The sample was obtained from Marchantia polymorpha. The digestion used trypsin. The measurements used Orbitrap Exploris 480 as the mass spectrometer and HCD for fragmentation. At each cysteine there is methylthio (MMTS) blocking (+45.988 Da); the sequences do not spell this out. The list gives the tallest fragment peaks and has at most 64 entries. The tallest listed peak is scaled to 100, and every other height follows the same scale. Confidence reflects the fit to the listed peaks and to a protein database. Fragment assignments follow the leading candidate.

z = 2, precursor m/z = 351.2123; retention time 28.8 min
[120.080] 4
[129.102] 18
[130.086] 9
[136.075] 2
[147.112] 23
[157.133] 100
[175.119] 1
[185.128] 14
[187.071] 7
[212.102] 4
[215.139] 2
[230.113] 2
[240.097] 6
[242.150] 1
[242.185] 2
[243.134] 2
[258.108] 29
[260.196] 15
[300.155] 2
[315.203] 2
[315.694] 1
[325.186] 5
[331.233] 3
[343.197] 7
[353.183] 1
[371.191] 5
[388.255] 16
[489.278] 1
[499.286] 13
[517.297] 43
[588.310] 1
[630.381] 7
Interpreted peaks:
y(1)+	147.112
y(2)+	260.196
y(3)+	331.233
y(4)+	388.255
y(5)+	517.297
y(6)+	630.381
y(6)++	315.694
b(2)+	185.128
b(4)+	371.191
y(1)-H2O+	129.102
y(1)-NH3+	130.086
y(2)-H2O+	242.185
y(5)-H2O+	499.286
b(4)-H2O+	353.183
a(2)+	157.133
a(4)+	343.197
internal EG	187.071
internal IE-CO	215.139
internal EGA-H2O	240.097
internal GAI	242.150
internal IE	243.134
internal EGA	258.108
internal IEG	300.155
Proposed sequence: AIEGAIK
Match confidence: 50%
Lower-ranked matches: ALEGALK (50%)
Neutral mass: 700.410 Da